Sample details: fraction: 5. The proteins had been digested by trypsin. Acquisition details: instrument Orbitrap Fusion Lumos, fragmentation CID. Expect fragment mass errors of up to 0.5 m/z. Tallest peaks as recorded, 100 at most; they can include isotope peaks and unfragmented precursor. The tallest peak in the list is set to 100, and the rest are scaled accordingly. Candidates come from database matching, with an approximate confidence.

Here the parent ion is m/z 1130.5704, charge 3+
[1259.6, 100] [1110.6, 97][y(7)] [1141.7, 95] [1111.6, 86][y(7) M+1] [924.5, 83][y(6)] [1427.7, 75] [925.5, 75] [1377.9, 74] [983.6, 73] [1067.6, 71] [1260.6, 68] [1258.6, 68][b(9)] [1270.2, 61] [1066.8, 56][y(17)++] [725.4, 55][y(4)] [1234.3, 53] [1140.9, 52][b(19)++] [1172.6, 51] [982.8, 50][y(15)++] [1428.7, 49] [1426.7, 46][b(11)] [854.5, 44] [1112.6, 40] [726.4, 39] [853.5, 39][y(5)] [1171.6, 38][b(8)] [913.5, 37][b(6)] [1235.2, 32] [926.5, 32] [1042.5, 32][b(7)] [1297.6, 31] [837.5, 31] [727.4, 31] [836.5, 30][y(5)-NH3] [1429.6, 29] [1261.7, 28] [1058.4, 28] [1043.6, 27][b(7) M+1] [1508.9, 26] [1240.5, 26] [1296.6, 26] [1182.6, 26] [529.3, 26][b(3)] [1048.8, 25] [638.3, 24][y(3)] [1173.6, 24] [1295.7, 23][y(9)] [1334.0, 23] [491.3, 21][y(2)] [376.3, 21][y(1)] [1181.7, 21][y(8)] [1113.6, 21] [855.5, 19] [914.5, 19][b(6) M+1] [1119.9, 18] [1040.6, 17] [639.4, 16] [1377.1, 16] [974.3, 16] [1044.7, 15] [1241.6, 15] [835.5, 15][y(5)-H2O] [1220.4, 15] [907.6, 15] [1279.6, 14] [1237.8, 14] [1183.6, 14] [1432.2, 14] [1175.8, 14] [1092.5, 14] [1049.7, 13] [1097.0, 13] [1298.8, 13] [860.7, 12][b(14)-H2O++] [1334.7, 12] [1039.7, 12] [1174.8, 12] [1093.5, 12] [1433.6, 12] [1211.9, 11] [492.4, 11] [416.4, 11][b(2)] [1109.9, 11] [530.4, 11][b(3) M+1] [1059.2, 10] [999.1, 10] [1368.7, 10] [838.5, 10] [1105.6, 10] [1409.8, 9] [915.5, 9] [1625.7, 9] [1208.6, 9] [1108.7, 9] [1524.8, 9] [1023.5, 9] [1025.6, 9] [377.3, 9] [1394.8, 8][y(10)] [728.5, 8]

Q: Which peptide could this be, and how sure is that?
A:
- [TMT6plex]-ADLPTWEESPAPTLEEVNAWAQSFDK[TMT6plex]	0.99

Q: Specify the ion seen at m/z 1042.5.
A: m/z 1042.5 is identified as b(7), representing the first 7 residues (ADLPTWE), charge 1+.